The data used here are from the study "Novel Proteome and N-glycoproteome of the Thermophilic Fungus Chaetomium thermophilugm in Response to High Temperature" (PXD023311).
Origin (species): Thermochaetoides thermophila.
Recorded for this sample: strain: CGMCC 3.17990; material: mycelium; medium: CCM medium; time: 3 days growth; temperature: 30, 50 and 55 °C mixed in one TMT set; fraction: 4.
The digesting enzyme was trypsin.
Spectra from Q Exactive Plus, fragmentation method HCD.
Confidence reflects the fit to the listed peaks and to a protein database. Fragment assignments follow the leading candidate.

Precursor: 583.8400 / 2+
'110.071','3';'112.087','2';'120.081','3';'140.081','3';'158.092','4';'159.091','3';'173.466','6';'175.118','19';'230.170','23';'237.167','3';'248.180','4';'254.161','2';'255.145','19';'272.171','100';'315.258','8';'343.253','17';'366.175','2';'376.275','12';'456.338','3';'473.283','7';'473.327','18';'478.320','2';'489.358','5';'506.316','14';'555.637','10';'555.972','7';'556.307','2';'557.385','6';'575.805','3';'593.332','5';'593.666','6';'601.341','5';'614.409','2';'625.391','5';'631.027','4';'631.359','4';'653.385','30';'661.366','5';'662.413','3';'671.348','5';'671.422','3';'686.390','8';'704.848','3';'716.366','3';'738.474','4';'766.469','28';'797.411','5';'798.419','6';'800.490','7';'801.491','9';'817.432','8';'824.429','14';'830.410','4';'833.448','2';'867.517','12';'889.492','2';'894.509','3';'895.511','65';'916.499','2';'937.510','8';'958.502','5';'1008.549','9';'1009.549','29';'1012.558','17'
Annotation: y_1 +R 175.118, y_2 +P 272.171, y_5 +FLE 661.366, y_6 +Y 824.429, b_1 +[TMT6plex]-L 343.253, b_2 +Y 506.316, b_3 +F 653.385, b_4 +L 766.469, b_5 +E 895.511, y_1-NH3 158.092, y_2-H2O 254.161, y_2-NH3 255.145, a_1 315.258, a_2 478.320, a_3 625.391, a_4 738.474, a_5 867.517, immonium R-NH3 112.087, immonium F 120.081, cleaved tag 230.170
Possible peptides:
1) [TMT6plex]-LYFLEPR (confidence 99%)
Theoretical neutral mass: 1165.6698 Da
Error: -3.8 ppm
Matched intensity: 58%
Protein match: ubiquitinyl hydrolase 1 (CTHT_0063590, G0SEF8)
Location: 551-557
Organism: Chaetomium thermophilum
Precursor neutral mass: 1165.665 Da